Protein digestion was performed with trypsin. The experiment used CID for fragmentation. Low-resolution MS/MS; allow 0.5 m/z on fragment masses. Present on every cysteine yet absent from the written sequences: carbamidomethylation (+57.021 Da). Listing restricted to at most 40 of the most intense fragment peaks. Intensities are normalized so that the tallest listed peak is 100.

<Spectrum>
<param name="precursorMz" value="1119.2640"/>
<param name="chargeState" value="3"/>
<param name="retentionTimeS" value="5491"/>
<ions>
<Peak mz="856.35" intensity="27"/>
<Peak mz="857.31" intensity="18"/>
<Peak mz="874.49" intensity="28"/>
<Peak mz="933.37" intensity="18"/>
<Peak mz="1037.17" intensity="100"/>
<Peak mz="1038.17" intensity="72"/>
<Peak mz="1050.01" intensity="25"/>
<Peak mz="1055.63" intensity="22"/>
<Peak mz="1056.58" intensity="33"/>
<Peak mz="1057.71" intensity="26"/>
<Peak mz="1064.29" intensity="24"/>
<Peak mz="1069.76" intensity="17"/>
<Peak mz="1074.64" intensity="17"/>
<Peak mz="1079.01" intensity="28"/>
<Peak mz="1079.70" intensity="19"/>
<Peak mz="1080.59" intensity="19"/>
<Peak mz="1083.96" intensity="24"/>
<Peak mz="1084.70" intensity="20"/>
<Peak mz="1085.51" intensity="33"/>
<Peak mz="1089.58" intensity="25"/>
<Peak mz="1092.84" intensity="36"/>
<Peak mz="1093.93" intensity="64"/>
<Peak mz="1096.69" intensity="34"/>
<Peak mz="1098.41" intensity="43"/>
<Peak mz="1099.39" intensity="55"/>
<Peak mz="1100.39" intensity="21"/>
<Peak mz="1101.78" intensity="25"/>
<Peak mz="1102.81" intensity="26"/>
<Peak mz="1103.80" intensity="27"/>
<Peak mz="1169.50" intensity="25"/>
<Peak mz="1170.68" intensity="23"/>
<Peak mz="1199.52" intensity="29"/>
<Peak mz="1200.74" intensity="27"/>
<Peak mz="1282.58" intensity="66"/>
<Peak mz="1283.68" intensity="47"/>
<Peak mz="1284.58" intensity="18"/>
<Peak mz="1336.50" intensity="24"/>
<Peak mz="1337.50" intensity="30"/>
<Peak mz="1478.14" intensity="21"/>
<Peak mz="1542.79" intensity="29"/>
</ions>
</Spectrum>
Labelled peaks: y7 856.35; y10 +PFV 1199.52; y16 2+ 874.49; y19 2+ +PLD 1037.17; y20 2+ +L 1093.93; b10 1056.58; b11 +L 1169.50; b12 +L 1282.58; b21 2+ 1079.01; b28 2+ 1478.14; y7 isotope 857.31; b10 isotope 1057.71; b11 isotope 1170.68; b12 isotope 1283.68
Best hit: LRVELLSASSLLPLDSN[+0.9840]GSSDPFVQLTLEPR selected as M+1 - 70%; something else - 30%
Observed mass: 3354.770 Da (M+1 peak)